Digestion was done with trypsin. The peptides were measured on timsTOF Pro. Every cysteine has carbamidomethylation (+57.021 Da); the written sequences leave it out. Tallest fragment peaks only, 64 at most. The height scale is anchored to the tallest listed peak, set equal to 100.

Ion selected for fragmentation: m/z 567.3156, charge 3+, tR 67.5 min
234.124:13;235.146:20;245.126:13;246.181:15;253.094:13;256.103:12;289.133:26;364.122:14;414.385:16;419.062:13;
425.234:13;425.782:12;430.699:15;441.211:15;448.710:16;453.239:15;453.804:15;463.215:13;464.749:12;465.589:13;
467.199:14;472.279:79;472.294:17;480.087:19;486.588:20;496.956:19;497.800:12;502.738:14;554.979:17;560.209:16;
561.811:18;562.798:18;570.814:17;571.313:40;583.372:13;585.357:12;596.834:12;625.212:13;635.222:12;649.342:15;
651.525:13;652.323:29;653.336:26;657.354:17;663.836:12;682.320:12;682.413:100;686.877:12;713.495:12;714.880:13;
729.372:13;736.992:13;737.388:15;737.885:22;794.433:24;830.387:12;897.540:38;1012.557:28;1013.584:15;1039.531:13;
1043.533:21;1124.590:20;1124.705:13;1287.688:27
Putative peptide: IIWFQDSKPLPEVK, 0.99
Formula: C82H126N18O21 | Calculated monoisotopic mass: 1698.9345 Da | Precursor error: -5.6 ppm | Bonds covered: 9 of 13 | Measured neutral mass: 1698.925 Da | Stretches of unproven order: S7-K8, P11-E12, V13-K14
Fragment ions: [(246.18, "y2"), (472.28, "y4"), (585.36, "y5"), (682.41, "y6"), (897.54, "y8"), (1012.56, "y9"), (570.81, "y10 2+"), (1287.69, "y11"), (737.39, "y12 2+"), (561.81, "y10-H2O 2+"), (737.89, "y12 2+ isotope")]